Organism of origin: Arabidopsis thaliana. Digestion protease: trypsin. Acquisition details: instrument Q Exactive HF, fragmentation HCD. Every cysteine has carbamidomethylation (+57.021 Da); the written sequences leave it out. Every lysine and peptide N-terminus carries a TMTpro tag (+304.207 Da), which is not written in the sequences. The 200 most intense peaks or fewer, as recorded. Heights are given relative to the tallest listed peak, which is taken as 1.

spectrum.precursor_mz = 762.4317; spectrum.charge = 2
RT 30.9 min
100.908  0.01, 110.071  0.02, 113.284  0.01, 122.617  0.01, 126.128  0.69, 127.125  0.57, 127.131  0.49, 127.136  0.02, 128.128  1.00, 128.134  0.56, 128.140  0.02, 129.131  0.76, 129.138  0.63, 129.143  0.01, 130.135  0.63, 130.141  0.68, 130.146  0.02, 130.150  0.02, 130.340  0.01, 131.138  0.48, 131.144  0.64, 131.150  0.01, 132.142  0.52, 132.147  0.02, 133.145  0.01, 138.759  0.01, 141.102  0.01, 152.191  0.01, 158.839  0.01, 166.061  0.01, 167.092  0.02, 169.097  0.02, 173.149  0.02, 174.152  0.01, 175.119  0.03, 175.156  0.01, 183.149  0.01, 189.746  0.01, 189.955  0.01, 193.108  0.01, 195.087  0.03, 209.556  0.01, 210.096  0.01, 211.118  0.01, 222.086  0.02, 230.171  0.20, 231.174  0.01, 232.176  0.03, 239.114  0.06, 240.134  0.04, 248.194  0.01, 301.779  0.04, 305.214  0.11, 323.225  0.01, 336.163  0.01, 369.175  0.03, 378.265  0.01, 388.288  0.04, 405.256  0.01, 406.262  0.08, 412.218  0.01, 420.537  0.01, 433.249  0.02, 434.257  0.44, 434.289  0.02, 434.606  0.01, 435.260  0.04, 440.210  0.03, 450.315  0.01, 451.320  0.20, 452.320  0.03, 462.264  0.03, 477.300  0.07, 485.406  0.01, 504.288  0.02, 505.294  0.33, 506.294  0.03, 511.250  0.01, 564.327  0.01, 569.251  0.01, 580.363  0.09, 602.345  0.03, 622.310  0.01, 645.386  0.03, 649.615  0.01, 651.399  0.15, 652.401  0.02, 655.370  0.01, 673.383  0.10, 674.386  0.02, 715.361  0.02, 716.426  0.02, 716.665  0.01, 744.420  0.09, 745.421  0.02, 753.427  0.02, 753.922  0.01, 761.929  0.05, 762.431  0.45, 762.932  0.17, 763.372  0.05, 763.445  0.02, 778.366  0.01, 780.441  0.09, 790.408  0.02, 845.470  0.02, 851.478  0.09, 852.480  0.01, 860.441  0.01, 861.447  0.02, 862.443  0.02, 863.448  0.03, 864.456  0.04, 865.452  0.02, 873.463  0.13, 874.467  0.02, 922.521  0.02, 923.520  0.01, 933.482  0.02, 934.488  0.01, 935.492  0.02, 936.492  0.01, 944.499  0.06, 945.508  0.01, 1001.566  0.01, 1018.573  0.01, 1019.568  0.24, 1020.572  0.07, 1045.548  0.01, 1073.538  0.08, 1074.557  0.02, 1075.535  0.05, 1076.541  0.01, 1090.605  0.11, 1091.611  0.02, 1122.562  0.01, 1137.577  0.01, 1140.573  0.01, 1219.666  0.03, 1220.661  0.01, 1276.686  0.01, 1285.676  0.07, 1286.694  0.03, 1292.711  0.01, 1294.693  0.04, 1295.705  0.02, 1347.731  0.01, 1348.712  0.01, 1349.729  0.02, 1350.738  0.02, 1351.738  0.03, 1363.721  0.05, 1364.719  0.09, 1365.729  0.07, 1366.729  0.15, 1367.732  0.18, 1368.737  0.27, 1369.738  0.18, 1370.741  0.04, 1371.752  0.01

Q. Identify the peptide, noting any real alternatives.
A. EAPAAEAEK
Confidence: near certain, 99%

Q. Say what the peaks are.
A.
- reporter ion, 126.128
- reporter ion, 127.125
- reporter ion, 127.131
- reporter ion, 127.136
- reporter ion, 128.128
- reporter ion, 128.134
- reporter ion, 128.140
- reporter ion, 129.131
- reporter ion, 129.138
- reporter ion, 129.143
- reporter ion, 130.135
- reporter ion, 130.141
- reporter ion, 130.146
- reporter ion, 131.138
- reporter ion, 131.144
- reporter ion, 131.150
- reporter ion, 132.142
- reporter ion, 132.147
- reporter ion, 133.145
- AP-CO internal, 141.102
- AP internal, 169.097
- APA internal, 240.134
- whole tag, 305.214
- PAAE internal, 369.175
- a1, 406.262
- b1, 434.257
- y1-NH3, 434.289
- b1 M+1, 435.260
- PAAEA internal, 440.210
- y1, 451.320
- y1 M+1, 452.320
- a2, 477.300
- b2, 505.294
- b2 M+1, 506.294
- y2, 580.363
- b3, 602.345
- a4, 645.386
- y3, 651.399
- y3 M+1, 652.401
- b4-H2O, 655.370
- b4, 673.383
- b4 M+1, 674.386
- a5, 716.426
- b5, 744.420
- b5 M+1, 745.421
- p-H2O²⁺, 753.427
- p-H2O²⁺ M+1, 753.922
- p²⁺, 762.431
- p²⁺ M+1, 762.932
- y4, 780.441
- a6, 845.470
- y5, 851.478
- y5 M+1, 852.480
- b6, 873.463
- b6 M+1, 874.467
- y6, 922.521
- y6 M+1, 923.520
- b7, 944.499
- b7 M+1, 945.508
- y7-H2O, 1001.566
- y7, 1019.568
- y7 M+1, 1020.572
- a8, 1045.548
- b8, 1073.538
- y8, 1090.605
- y8 M+1, 1091.611

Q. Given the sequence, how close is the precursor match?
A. Compared with the calculated m/z (762.4317), the error amounts to 0.0 ppm.

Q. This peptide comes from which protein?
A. Patellin-1 (PATL1, Q56WK6), residues 60 to 68; it is shared, with other genes numbering 2.